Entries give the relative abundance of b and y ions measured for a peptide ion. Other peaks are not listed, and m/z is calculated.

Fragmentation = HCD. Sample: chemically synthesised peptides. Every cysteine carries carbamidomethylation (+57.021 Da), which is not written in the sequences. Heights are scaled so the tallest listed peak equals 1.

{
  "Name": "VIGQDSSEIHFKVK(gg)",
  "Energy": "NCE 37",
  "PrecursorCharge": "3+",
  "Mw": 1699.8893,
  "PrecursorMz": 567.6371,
  "ions": [[213.160, 0.38, "b2+"], [261.156, 1.00, "y1+"], [270.181, 0.05, "b3+"], [360.224, 0.70, "y2+"], [386.727, 0.20, "y5++"], [443.269, 0.07, "y6++"], [488.319, 0.88, "y3+"], [551.306, 0.08, "y8++"], [594.822, 0.18, "y9++"], [635.388, 0.83, "y4+"], [652.336, 0.17, "y10++"], [716.365, 0.08, "y11++"], [744.876, 0.25, "y12++"], [772.446, 0.98, "y5+"], [801.418, 0.02, "y13++"], [885.531, 0.25, "y6+"], [1014.573, 0.12, "y7+"], [1101.605, 0.18, "y8+"], [1188.637, 0.14, "y9+"], [1303.664, 0.23, "y10+"]]
}

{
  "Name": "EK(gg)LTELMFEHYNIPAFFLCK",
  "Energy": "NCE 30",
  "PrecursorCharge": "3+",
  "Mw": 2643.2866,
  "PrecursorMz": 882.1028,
  "ions": [[147.113, 0.05, "y1+"], [243.140, 0.02, "b3++"], [307.143, 0.29, "y2+"], [372.188, 0.17, "b2+"], [420.228, 0.13, "y3+"], [441.731, 0.06, "y7++"], [485.272, 0.12, "b3+"], [567.296, 0.12, "y4+"], [586.320, 0.03, "b4+"], [686.832, 0.02, "b10++"], [705.355, 0.13, "y11++"], [714.364, 0.07, "y5+"], [715.362, 0.05, "b5+"], [768.364, 0.02, "b11++"], [769.877, 0.03, "y12++"], [785.401, 0.03, "y6+"], [825.385, 0.04, "b12++"], [828.446, 0.03, "b6+"], [843.411, 0.13, "y13++"], [881.927, 0.07, "b13++"], [882.454, 1.00, "y7+"], [908.931, 0.15, "y14++"], [959.487, 0.03, "b7+"], [965.473, 0.18, "y15++"], [965.972, 0.19, "b15++"], [995.538, 0.07, "y8+"], [1029.994, 0.17, "y16++"], [1039.506, 0.02, "b16++"], [1080.518, 0.44, "y17++"], [1109.581, 0.12, "y9+"], [1113.040, 0.02, "b17++"], [1137.060, 0.42, "y18++"], [1272.645, 0.11, "y10+"], [1409.703, 0.04, "y11+"]]
}

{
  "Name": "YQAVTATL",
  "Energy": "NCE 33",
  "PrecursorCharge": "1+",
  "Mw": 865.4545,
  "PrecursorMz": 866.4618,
  "ions": [[233.150, 0.10, "y2+"], [292.129, 0.82, "b2+"], [304.187, 0.02, "y3+"], [363.166, 1.00, "b3+"], [405.234, 0.02, "y4+"], [462.235, 0.09, "b4+"], [563.282, 0.04, "b5+"], [634.320, 0.04, "b6+"], [735.367, 0.01, "b7+"]]
}

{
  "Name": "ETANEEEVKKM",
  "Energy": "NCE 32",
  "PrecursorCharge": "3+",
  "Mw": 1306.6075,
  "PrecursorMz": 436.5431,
  "ions": [[150.058, 0.52, "y1+"], [231.098, 0.19, "b2+"], [253.162, 0.14, "y4++"], [278.153, 0.85, "y2+"], [317.683, 0.05, "y5++"], [382.205, 0.13, "y6++"], [406.248, 0.60, "y3+"], [416.178, 0.04, "b4+"], [446.726, 0.38, "y7++"], [503.747, 1.00, "y8++"], [505.317, 0.41, "y4+"], [539.266, 0.75, "y9++"], [589.790, 0.06, "y10++"], [634.359, 0.50, "y5+"], [763.402, 0.53, "y6+"], [892.444, 0.30, "y7+"], [1006.487, 0.11, "y8+"]]
}

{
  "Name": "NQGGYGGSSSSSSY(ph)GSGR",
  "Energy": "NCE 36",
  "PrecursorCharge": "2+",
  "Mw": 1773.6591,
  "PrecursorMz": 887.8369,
  "ions": [[175.119, 0.14, "y1+"], [232.140, 0.17, "y2+"], [243.109, 0.80, "b2+"], [300.130, 0.20, "b3+"], [319.172, 0.13, "y3+"], [357.152, 0.24, "b4+"], [376.194, 0.42, "y4+"], [520.215, 0.03, "b5+"], [619.224, 0.23, "y5+"], [706.256, 0.35, "y6+"], [793.288, 0.53, "y7+"], [880.320, 0.58, "y8+"], [967.352, 0.60, "y9+"], [1054.384, 0.61, "y10+"], [1141.416, 0.39, "y11+"], [1198.437, 0.52, "y12+"], [1255.459, 1.00, "y13+"], [1418.522, 0.18, "y14+"], [1475.543, 0.16, "y15+"], [1532.565, 0.34, "y16+"]]
}

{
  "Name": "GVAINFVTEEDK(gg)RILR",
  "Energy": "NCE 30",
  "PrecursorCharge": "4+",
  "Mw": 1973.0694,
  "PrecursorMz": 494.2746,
  "ions": [[157.097, 0.13, "b2+"], [175.119, 0.04, "y1+"], [228.134, 0.09, "b3+"], [341.218, 0.01, "b4+"], [400.267, 0.15, "y5++"], [425.233, 0.02, "y9+++"], [455.261, 0.01, "b5+"], [457.780, 0.03, "y6++"], [507.279, 0.02, "y11+++"], [522.301, 0.08, "y7++"], [545.293, 0.02, "y12+++"], [586.823, 0.12, "y8++"], [602.330, 0.05, "b6+"], [637.347, 1.00, "y9++"], [686.881, 0.36, "y10++"], [760.415, 0.28, "y11++"], [817.436, 0.62, "y12++"]]
}

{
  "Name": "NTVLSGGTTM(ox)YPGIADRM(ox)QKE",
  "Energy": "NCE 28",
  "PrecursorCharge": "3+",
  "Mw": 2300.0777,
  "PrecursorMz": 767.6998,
  "ions": [[148.060, 0.05, "y1+"], [216.098, 0.57, "b2+"], [276.155, 0.06, "y2+"], [315.166, 0.54, "b3+"], [354.179, 0.02, "y5++"], [404.214, 0.02, "y3+"], [428.250, 0.12, "b4+"], [515.282, 0.05, "b5+"], [580.790, 0.08, "y10++"], [662.322, 0.06, "y11++"], [707.350, 0.08, "y5+"], [735.839, 0.06, "y12++"], [786.363, 0.10, "y13++"], [822.377, 0.05, "y6+"], [836.887, 0.05, "y14++"], [865.398, 0.11, "y15++"], [893.415, 0.12, "y7+"], [893.909, 0.62, "y16++"], [937.425, 1.00, "y17++"], [993.967, 0.68, "y18++"], [1043.501, 0.17, "y19++"], [1063.520, 0.04, "y9+"], [1160.573, 0.35, "y10+"], [1323.636, 0.08, "y11+"]]
}

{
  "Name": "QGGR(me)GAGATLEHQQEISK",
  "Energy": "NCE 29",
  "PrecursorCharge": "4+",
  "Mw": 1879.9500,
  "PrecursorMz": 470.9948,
  "ions": [[147.113, 0.41, "y1+"], [234.145, 0.80, "y2+"], [347.229, 0.24, "y3+"], [371.196, 0.03, "y9+++"], [383.863, 0.09, "b12+++"], [404.879, 0.05, "y10+++"], [435.227, 0.71, "y7++"], [470.247, 0.04, "b5+"], [476.271, 0.14, "y4+"], [499.749, 0.37, "y8++"], [541.284, 0.03, "b6+"], [556.291, 0.66, "y9++"], [565.964, 0.32, "y16+++"], [575.292, 0.09, "b12++"], [584.971, 0.61, "y17+++"], [598.306, 0.21, "b7+"], [604.330, 0.29, "y5+"], [606.815, 1.00, "y10++"], [639.321, 0.04, "b13++"], [642.333, 0.27, "y11++"], [670.844, 0.54, "y12++"], [732.389, 0.47, "y6+"], [767.871, 0.08, "b15++"], [869.448, 0.32, "y7+"], [998.490, 0.21, "y8+"]]
}

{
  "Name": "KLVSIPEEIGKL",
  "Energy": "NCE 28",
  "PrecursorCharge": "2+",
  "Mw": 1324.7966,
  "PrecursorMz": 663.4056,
  "ions": [[132.102, 0.01, "y1+"], [242.186, 0.18, "b2+"], [260.197, 0.14, "y2+"], [317.218, 0.28, "y3+"], [341.255, 0.26, "b3+"], [428.287, 0.08, "b4+"], [430.302, 0.14, "y4+"], [541.371, 0.68, "b5+"], [559.345, 0.07, "y5+"], [597.858, 0.03, "b11++"], [688.388, 0.02, "y6+"], [785.440, 1.00, "y7+"], [896.509, 0.14, "b8+"], [898.524, 0.11, "y8+"], [985.556, 0.38, "y9+"], [1009.593, 0.26, "b9+"], [1066.614, 0.20, "b10+"], [1084.625, 0.50, "y10+"], [1197.709, 0.16, "y11+"]]
}

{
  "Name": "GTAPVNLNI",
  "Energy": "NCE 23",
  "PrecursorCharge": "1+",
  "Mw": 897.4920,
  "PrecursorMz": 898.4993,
  "ions": [[246.145, 0.04, "y2+"], [327.166, 0.01, "b4+"], [426.235, 0.05, "b5+"], [473.272, 0.13, "y4+"], [540.278, 0.10, "b6+"], [653.362, 0.46, "b7+"], [669.393, 1.00, "y6+"], [740.430, 0.19, "y7+"], [767.405, 0.18, "b8+"]]
}